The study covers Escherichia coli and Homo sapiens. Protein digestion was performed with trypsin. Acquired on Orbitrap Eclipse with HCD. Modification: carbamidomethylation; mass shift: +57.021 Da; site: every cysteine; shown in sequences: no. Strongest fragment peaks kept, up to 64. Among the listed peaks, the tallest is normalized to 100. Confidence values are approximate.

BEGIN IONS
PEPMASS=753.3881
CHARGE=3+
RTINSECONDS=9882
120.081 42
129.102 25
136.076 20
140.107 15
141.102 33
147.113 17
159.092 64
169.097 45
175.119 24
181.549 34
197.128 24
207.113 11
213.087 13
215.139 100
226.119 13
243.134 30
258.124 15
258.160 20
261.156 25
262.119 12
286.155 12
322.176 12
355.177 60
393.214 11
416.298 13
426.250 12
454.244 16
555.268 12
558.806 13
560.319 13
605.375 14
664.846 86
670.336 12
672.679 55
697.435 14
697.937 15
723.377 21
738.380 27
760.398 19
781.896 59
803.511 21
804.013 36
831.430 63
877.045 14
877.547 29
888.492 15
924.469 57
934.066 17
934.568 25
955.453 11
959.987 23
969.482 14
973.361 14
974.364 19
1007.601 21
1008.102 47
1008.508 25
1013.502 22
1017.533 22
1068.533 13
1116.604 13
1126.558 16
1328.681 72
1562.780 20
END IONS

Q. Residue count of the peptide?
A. 19 residues.

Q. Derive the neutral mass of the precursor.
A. Take the m/z, subtract 1.00728, multiply what remains by 3, and you get 2257.142 Da.

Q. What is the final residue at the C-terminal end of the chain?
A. The residue is lysine (K).

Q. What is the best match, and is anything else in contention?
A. ELPAWVSFPDVEKAEWLNK
Match confidence: 0.99

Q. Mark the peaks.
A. 215.139 is a2, 664.846 is y11^2+, 1328.681 is y11, 159.092 is imm. W, 831.430 is y14^2+, 355.177 is int. PAW, 781.896 is y13^2+, 924.469 is y15^2+, 672.679 is y17^3+, 169.097 is int. PA, 120.081 is imm. F, 141.102 is int. PA-CO, 243.134 is b2, 738.380 is y12^2+, 261.156 is y2, 129.102 is y1-H2O, 1008.508 is y17^2+, 959.987 is y16^2+, 1017.533 is y8, 1562.780 is y13, 258.160 is int. WV-CO, 760.398 is y6, 147.113 is y1, 454.244 is int. PAWV, 258.124 is int. AW, 888.492 is y7, 213.087 is int. PD, 558.806 is y9^2+, 560.319 is y4, 1116.604 is y9, 322.176 is b3-H2O, 286.155 is int. WV, 393.214 is b4-H2O